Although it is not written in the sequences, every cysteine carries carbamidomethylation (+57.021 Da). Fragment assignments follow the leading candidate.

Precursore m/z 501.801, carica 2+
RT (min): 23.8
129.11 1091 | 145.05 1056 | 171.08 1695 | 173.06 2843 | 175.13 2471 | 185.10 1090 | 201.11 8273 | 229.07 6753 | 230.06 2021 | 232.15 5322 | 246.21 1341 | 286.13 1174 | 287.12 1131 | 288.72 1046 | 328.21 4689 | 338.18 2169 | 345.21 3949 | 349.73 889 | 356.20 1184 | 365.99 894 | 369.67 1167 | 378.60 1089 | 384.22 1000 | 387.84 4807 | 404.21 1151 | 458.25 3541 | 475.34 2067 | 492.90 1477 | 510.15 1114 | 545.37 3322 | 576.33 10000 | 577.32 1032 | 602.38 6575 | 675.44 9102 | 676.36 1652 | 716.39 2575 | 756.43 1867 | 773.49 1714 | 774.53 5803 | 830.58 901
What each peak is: y1 (175.13), y3 (404.21), y4 (475.34), y5 (576.33), y5++ (288.72), y6 (675.44), y6++ (338.18), y7 (774.53), y7++ (387.84), b2 (229.07), b3 (328.21), y2-NH3 (286.13), a2 (201.11), parent-H2O++ (492.90), y5 iso1 (577.32), y6 iso1 (676.36)
Rank 1: DIVVTATKR
Posterior probability: 0.99
Other possibilities: none found
Modifications: none | Monoisotopic mass: 1001.5869 Da | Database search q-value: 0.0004 | Precursor neutral mass: 1001.587 Da | Order not fixed by the main ion series: D1-I2, T7-K8

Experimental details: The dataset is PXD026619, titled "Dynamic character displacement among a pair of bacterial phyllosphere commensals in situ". The study's record names Rhizobium sp. Leaf68 and Sphingomonas sp. Leaf257. Proteins were proteolysed with trypsin. Fragment spectra were generated by HCD and measured on Orbitrap Fusion. The fragment scans are low resolution (about ±0.5 m/z).